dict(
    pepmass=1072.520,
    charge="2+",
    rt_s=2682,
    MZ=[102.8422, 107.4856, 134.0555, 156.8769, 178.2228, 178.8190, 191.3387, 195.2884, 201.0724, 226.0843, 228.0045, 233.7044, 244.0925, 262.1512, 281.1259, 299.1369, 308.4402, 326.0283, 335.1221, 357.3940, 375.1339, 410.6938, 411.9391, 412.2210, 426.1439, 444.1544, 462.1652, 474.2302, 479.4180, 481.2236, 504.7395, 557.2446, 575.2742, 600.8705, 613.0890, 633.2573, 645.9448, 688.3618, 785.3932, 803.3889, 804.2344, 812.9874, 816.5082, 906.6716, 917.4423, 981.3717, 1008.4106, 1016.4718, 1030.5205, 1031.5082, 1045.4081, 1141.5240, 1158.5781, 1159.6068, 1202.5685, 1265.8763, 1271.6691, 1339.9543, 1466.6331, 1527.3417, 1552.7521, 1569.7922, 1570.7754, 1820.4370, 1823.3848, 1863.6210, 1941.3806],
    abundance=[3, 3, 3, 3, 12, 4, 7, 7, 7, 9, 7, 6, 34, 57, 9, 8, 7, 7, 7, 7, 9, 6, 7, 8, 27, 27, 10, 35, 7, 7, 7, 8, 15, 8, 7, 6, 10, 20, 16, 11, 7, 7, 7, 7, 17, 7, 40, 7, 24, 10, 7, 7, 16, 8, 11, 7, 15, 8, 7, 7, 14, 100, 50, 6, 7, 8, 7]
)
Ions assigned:
b2-H2O 226.08
b2 244.09
y2 262.15
int. PSN-H2O 281.13
int. PSN 299.14
b3 375.13
int. LPSN 412.22
b4-H2O 444.15
b4 462.17
y4 474.23
b5-H2O 557.24
y5 575.27
y6 688.36
y14++ 785.39
y7 803.39
y8 917.44
y9 1030.52
y10 1158.58
y11 1271.67
y14 1569.79
Matches:
1. ENMSLPSNLQLNDLTPDSR | 99%
Molecular formula: C88H146N26O34S; Explained intensity: 51%; Bond coverage: 13 of 18; Neutral mass: 2143.025 Da; Order taken from the database: E1-N2, P6-N8, P16-D17, S18-R19

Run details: Sample conditions: run type: standard. The experiment used HCD for fragmentation. Source: synthetic peptides.